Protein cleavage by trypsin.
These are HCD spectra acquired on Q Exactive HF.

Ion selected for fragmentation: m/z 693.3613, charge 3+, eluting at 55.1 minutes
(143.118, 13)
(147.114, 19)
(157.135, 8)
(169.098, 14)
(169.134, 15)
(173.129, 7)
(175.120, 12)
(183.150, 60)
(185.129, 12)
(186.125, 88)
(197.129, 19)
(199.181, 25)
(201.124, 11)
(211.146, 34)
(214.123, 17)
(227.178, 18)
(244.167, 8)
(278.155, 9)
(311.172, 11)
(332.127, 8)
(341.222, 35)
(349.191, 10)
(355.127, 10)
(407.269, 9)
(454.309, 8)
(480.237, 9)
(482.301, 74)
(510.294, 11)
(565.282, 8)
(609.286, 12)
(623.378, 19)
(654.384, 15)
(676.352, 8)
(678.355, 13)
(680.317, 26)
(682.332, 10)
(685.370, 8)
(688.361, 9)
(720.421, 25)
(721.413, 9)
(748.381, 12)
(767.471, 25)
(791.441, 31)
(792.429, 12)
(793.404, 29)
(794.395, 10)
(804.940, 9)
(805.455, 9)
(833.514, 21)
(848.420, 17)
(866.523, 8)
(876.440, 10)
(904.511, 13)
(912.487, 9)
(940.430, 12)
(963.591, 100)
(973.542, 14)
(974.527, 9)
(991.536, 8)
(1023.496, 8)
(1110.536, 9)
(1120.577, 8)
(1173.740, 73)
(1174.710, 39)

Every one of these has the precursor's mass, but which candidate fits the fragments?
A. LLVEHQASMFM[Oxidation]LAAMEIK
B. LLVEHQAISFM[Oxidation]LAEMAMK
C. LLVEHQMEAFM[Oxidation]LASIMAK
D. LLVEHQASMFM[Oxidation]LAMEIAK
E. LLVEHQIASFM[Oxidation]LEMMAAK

B fits best. b and y ions with a match: 3 for A, 11 for B, 3 for C, 3 for D and 6 for E.

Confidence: 99%
Peak identities:
m/z 791.441: b7
m/z 793.404: y7
m/z 680.317: y6
m/z 720.421: b6
m/z 199.181: a2
m/z 147.114: y1
m/z 227.178: b2
m/z 973.542: b9-H2O
m/z 904.511: b8
m/z 609.286: y5
m/z 940.430: y8
m/z 876.440: y8-CH4SO
m/z 349.191: y3
m/z 480.237: y4
m/z 1110.536: y10-CH4SO
m/z 974.527: b9-NH3
m/z 278.155: y2
Likely co-fragmented peptide: NVPLPVIAELPPK (2+), giving y2 244.167, b3 311.172, y3 341.222, y4 454.309, y6 654.384, y7 767.471, y9 963.591, y11 1173.740